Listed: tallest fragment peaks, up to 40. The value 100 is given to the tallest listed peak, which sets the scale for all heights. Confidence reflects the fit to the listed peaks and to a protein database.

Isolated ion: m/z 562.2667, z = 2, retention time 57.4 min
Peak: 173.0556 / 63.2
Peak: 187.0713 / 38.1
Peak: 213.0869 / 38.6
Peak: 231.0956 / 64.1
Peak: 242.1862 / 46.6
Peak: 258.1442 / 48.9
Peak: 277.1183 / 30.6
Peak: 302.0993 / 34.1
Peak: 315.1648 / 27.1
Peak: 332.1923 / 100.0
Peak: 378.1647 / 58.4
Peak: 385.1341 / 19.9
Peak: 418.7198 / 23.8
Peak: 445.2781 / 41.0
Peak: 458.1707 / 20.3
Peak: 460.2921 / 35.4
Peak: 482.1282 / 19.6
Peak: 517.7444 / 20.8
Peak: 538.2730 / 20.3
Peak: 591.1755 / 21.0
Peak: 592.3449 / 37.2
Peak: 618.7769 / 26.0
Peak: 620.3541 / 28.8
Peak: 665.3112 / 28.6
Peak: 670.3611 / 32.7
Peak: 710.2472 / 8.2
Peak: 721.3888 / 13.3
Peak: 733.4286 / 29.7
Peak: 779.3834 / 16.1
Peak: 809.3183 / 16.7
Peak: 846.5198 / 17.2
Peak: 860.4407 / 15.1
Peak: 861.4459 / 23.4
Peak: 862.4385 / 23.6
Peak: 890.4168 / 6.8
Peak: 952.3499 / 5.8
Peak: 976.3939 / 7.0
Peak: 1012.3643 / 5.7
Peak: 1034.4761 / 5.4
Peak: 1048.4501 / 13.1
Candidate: DGETEFLKAN
Probability correct: 0.99
Modifications: none
Molecular formula: C48H74N12O19
Theoretical neutral mass: 1122.5193 Da
Error: -0.4 ppm
Explained intensity: 41%
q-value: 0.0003
From protein: Protein AMBP (AMBP, B5XD04)
Protein positions: 348-357
Species: Salmo salar
Measured neutral mass: 1122.519 Da
Residues the ladder does not order: D1-G2, K8-N10
Fragment annotation:
Peak: 173.0556 / 63.2 b2
Peak: 187.0713 / 38.1 y2-NH3
Peak: 213.0869 / 38.6 ?
Peak: 231.0956 / 64.1 ?
Peak: 242.1862 / 46.6 ?
Peak: 258.1442 / 48.9 ?
Peak: 277.1183 / 30.6 ?
Peak: 302.0993 / 34.1 b3
Peak: 315.1648 / 27.1 y3-NH3
Peak: 332.1923 / 100.0 y3
Peak: 378.1647 / 58.4 TEF internal
Peak: 385.1341 / 19.9 b4-H2O
Peak: 418.7198 / 23.8 ?
Peak: 445.2781 / 41.0 y4
Peak: 458.1707 / 20.3 ?
Peak: 460.2921 / 35.4 FLKA internal
Peak: 482.1282 / 19.6 ?
Peak: 517.7444 / 20.8 ?
Peak: 538.2730 / 20.3 ?
Peak: 591.1755 / 21.0 ?
Peak: 592.3449 / 37.2 y5
Peak: 618.7769 / 26.0 ?
Peak: 620.3541 / 28.8 ?
Peak: 665.3112 / 28.6 ?
Peak: 670.3611 / 32.7 ?
Peak: 710.2472 / 8.2 ?
Peak: 721.3888 / 13.3 y6
Peak: 733.4286 / 29.7 ?
Peak: 779.3834 / 16.1 ?
Peak: 809.3183 / 16.7 ?
Peak: 846.5198 / 17.2 ?
Peak: 860.4407 / 15.1 ?
Peak: 861.4459 / 23.4 ?
Peak: 862.4385 / 23.6 ?
Peak: 890.4168 / 6.8 ?
Peak: 952.3499 / 5.8 ?
Peak: 976.3939 / 7.0 ?
Peak: 1012.3643 / 5.7 ?
Peak: 1034.4761 / 5.4 ?
Peak: 1048.4501 / 13.1 ?

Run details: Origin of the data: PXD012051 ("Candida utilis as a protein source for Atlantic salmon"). The material is from Salmo salar. Conditions of this sample: material: blood plasma. Digestion protease: trypsin. Instrument of acquisition: Q Exactive.